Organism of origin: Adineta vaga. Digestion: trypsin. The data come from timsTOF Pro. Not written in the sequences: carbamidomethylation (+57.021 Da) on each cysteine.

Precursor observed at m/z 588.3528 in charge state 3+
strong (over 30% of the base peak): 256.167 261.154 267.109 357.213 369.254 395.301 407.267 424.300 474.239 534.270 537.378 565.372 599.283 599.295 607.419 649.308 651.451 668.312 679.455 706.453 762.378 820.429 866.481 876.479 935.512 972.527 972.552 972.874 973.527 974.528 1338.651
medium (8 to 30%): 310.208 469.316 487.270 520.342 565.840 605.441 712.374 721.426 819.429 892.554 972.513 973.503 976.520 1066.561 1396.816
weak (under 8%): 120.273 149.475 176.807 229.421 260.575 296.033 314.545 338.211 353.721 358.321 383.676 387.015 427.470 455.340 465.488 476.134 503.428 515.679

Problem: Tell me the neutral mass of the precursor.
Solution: Mass (neutral) 1762.037 Da, computed as (m/z − 1.00728) × 3.

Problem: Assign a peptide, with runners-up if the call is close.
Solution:
1. ALAIPVLLPLIDCLNK - secure

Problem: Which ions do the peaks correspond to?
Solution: y2 +NK 261.154, y4 +CL 534.270, y5 +D 649.308, y6 +I 762.378, y8 +PL 972.513, b3 +ALA 256.167, b4 +I 369.254, b6 +PV 565.372, y3-NH3 357.213, a6 537.378, internal PLIDC 599.283, internal PLIDCL 712.374

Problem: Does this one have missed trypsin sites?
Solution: Zero missed sites.